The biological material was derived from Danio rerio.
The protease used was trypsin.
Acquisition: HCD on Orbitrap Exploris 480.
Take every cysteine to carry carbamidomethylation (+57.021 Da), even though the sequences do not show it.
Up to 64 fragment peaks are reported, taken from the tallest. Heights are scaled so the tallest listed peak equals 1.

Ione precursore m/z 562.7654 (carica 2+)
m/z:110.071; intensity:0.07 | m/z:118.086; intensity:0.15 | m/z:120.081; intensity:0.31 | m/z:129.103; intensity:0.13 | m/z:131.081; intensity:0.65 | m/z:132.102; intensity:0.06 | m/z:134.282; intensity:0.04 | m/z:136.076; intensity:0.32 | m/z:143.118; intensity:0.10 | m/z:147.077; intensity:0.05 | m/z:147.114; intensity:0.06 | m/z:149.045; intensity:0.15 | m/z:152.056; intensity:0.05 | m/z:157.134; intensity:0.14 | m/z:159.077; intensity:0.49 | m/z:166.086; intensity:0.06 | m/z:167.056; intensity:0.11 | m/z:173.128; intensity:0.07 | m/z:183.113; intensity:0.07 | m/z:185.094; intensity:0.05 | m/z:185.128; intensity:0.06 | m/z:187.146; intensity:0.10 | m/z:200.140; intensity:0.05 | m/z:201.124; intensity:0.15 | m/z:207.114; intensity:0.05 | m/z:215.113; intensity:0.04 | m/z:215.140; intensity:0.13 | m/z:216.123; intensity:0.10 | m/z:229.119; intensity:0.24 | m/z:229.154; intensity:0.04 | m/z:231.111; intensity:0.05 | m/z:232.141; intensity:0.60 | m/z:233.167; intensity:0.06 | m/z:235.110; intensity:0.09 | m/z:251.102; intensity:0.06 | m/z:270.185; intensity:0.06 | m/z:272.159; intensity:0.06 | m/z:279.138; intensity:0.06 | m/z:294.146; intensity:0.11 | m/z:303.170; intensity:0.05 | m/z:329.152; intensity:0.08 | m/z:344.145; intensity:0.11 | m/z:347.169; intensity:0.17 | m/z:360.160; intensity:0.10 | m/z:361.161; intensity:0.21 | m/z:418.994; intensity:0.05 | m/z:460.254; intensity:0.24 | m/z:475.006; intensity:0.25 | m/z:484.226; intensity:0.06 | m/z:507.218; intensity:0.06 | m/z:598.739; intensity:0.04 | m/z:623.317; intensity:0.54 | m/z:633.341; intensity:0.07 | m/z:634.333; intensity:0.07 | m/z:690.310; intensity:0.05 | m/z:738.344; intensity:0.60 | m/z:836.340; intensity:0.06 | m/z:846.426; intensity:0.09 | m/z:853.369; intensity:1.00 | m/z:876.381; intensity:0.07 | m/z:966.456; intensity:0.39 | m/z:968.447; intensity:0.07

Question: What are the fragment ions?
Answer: 232.141 (y2 +GR); 347.169 (y3 +D); 460.254 (y4 +L); 623.317 (y5 +Y); 738.344 (y6 +D); 853.369 (y7 +D); 966.456 (y8 +L); 159.077 (b2 +SA); 272.159 (b3 +L); 215.113 (y2-NH3); 361.161 (y6-NH3 2+); 836.340 (y7-NH3); 131.081 (a2); 157.134 (int(AL-CO)); 185.128 (int(AL)); 201.124 (int(LD-CO)); 229.119 (int(LD)); 344.145 (int(LDD)); 136.076 (imm(Y))

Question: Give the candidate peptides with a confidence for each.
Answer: SALDDYLDGR (0.99)

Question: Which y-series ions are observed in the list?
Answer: y2, y3, y4, y5, y6, y7 and y8.